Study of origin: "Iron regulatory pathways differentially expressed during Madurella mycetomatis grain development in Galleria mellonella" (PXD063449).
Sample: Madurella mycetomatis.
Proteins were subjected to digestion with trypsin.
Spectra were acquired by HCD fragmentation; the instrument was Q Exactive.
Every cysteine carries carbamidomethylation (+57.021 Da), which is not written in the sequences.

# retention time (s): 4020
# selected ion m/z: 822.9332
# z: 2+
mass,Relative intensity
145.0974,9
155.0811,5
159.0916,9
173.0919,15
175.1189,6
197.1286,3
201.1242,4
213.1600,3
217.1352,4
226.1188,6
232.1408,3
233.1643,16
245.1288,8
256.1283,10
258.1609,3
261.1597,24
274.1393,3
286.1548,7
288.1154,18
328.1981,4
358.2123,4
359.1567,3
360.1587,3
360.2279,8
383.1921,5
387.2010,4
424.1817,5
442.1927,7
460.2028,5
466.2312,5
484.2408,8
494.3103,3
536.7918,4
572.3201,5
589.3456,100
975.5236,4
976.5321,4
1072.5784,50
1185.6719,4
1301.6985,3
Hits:
* TATADLPGTIDPFIGR (99%)
Elemental formula: C73H117N19O24; Protein: Heat shock protein hsp88 (MMYC01_200975, A0A175WGF5); Protein positions: 447-462; Taxon: Madurella mycetomatis; Cleavage: one end was not made by the enzyme; Residues whose order the peaks leave open: T1-A2, A4-D5, G8-D11, P12-I14
Assignments: 175.1189 y1, 232.1408 y2, 589.3456 y5, 975.5236 y9, 1072.5784 y10, 536.7918 y10²⁺, 1185.6719 y11, 173.0919 b2, 274.1393 b3, 460.2028 b5, 328.1981 y3-NH3, 572.3201 y5-NH3, 155.0811 b2-H2O, 256.1283 b3-H2O, 442.1927 b5-H2O, 145.0974 a2, 217.1352 internal-PF-CO, 233.1643 internal-FI-CO, 245.1288 internal-PF, 261.1597 internal-FI, 358.2123 internal-PFI, 359.1567 internal-ATAD, 383.1921 internal-DLPG, 484.2408 internal-PGTID, 976.5321 y9 M+1